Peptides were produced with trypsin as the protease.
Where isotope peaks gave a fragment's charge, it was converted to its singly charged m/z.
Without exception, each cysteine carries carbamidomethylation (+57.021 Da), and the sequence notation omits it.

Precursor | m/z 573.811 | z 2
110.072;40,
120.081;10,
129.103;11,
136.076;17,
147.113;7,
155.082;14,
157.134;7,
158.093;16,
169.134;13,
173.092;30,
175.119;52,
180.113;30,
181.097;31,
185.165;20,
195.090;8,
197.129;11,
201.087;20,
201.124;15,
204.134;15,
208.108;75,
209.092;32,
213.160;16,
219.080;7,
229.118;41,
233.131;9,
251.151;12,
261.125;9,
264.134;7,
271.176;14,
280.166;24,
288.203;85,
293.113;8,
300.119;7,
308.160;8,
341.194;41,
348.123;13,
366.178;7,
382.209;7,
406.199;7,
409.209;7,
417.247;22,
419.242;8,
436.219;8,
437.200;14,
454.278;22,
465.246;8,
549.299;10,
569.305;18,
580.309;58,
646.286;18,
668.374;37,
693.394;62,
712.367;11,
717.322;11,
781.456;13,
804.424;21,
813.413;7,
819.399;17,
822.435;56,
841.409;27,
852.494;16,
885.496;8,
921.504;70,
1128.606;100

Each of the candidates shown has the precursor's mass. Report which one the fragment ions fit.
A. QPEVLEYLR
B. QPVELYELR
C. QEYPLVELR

B, QPVELYELR. b and y ions matched in the spectrum: 5 for A, 7 for B and 3 for C.

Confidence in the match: very high, 99%
Assigned peaks: 136.076 is Imm-Y, 158.093 is y1-NH3, 169.134 is int(PV-CO), 175.119 is y1, 197.129 is int(PV), 201.124 is int(VE-CO), 208.108 is b2-H2O, 209.092 is b2-NH3, 229.118 is int(VE), 271.176 is y2-NH3, 288.203 is y2, 293.113 is int(YE), 308.160 is b3-NH3, 406.199 is int(ELY), 417.247 is y3, 436.219 is b4-H2O, 437.200 is b4-NH3, 549.299 is b5-H2O, 580.309 is y4, 693.394 is y5, 712.367 is b6-H2O, 804.424 is y6-H2O, 822.435 is y6, 841.409 is b7-H2O, 921.504 is y7